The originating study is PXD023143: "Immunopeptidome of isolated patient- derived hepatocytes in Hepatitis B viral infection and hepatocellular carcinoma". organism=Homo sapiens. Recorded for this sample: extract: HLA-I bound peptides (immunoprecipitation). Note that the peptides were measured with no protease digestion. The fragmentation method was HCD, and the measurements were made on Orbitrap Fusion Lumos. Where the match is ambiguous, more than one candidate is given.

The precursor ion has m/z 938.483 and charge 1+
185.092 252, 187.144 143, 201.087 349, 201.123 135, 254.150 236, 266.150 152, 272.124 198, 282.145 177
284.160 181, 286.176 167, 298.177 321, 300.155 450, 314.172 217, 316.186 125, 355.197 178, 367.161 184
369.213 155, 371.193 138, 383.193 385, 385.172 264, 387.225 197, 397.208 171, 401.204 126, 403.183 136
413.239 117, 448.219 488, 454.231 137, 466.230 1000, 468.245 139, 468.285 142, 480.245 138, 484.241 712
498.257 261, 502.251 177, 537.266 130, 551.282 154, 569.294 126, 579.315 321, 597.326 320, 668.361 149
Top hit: EAVTTIAAY
Confidence: confident
Modifications: none | Formula: C42H67N9O15 | Matched intensity: 36% | Bond coverage: 4 of 8 | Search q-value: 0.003 | From protein: Unconventional myosin-Ib (MYO1B, O43795) | Position in protein: 781-789 | Order not fixed by the main ion series: E1-A2, I6-Y9
Annotated peaks:
185.092 252 ?, 187.144 143 ?, 201.087 349 b2, 201.123 135 ?, 254.150 236 ?, 266.150 152 ?, 272.124 198 ?, 282.145 177 ?
284.160 181 ?, 286.176 167 TIA internal, 298.177 321 TTI-H2O internal, 300.155 450 b3, 314.172 217 ?, 316.186 125 TTI internal, 355.197 178 ?, 367.161 184 ?
369.213 155 ?, 371.193 138 ?, 383.193 385 b4-H2O, 385.172 264 ?, 387.225 197 TTIA internal, 397.208 171 ?, 401.204 126 b4, 403.183 136 ?
413.239 117 ?, 448.219 488 ?, 454.231 137 ?, 466.230 1000 ?, 468.245 139 ?, 468.285 142 ?, 480.245 138 ?, 484.241 712 b5-H2O
498.257 261 ?, 502.251 177 b5, 537.266 130 ?, 551.282 154 ?, 569.294 126 ?, 579.315 321 ?, 597.326 320 b6-H2O, 668.361 149 b7-H2O